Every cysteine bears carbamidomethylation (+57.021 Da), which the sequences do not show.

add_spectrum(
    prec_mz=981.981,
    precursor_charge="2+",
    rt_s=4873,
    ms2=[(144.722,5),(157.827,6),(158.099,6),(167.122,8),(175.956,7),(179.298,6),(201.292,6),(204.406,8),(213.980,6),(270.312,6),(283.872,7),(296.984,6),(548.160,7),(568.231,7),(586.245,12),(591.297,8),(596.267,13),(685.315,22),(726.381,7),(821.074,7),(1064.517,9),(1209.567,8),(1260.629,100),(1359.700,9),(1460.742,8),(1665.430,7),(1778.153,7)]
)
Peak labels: y5 at 591.297 | y10 at 1064.517 | y12 +PV at 1260.629 | y13 +V at 1359.700 | y14 +T at 1460.742 | b7-H2O at 586.245 | b8-H2O at 685.315
Shortlist:
- GDSTAATVPVSASLDDSELK | high
PTMs: none
Monoisotopic mass: 1961.9429 Da
Share of listed intensity explained: 54%
Bond coverage: 5 of 19
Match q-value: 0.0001
Organism: Sparus aurata
Measured neutral mass: 1961.947 Da
Order not fixed by the main ion series: G1-A6, P9-V10, S11-D15, D16-K20

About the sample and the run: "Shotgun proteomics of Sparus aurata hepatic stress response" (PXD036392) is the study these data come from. Sample organism: Sparus aurata. The sample: material: liver; trial: overcrowding; time: 54 days. Cleaved with trypsin. The mass spectrometer was Q Exactive.